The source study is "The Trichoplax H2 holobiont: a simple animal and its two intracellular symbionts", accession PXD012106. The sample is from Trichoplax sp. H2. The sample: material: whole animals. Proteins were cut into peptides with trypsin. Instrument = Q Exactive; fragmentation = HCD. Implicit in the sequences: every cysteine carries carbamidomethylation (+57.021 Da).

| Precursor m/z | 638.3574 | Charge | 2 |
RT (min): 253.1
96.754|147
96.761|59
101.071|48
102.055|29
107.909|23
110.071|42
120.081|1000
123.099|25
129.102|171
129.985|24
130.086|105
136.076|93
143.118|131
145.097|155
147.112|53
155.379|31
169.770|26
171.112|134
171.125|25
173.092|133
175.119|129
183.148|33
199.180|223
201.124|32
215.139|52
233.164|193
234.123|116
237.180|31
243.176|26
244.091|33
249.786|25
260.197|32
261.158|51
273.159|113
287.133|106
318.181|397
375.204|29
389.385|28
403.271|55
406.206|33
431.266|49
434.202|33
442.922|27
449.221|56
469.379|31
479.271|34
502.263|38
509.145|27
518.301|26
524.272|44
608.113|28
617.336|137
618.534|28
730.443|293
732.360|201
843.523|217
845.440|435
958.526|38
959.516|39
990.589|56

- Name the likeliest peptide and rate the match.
  GLFIIDGNGTLR (prob. 0.99)

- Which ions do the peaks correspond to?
  * 120.081 = imm F
* 143.118 = a2
* 171.112 = b2
* 175.119 = y1
* 215.139 = internal-TL
* 233.164 = internal-LF-CO
* 261.158 = internal-LF
* 318.181 = b3
* 403.271 = a4
* 431.266 = b4
* 617.336 = y6
* 732.360 = y7
* 845.440 = y8
* 958.526 = y9
Another precursor seems to contribute: TANFLGSGVLGLK [z=2] - y1 147.112, b2 173.092, y2 260.197, b3 287.133, b4 434.202, y8 730.443, y9 843.523, y10 990.589